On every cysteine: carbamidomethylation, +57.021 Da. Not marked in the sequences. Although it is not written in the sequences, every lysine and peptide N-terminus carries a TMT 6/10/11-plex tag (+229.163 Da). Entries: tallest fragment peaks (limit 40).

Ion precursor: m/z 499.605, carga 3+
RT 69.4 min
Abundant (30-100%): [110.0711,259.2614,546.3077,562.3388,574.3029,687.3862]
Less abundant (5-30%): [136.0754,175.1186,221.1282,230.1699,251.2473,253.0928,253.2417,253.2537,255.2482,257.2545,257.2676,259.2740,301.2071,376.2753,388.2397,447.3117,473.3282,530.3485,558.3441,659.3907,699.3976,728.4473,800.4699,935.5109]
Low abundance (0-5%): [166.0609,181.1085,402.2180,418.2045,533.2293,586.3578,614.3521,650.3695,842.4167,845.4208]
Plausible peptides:
1) TGGLLGVHDNER (strong)
Modifications: only the fixed ones
Calculated mass: 1495.7946 Da
Cleavages seen: 6 of 11
Order taken from the database: T1-G2, G3-L4, L5-G6, V7-H8, N10-E11
Peak labels:
175.1186 → y1
418.2045 → y3
533.2293 → y4
388.2397 → b2
558.3441 → b4
728.4473 → b6
530.3485 → a4
110.0711 → imm. H
230.1699 → intact tag
Apparently also in the isolation window: ASGEIIHDAK, charge 3, m/z 500.29; its peaks: y1 376.2753, y2 447.3117, y3 562.3388, b4 574.3029, b5 687.3862, y4 699.3976, b6 800.4699

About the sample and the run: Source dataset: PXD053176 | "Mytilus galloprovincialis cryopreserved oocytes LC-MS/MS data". Species sampled: Mytilus galloprovincialis. Experimental condition: material: oocytes; multiplexed conditions: seawater control, DMSO 1.5 M, ethylene glycol 1.5 M, each cryoprotectant with flash freezing or monitored slow freezing; fraction: 3. Protease used: trypsin. Instrument for these spectra: LTQ Orbitrap Elite.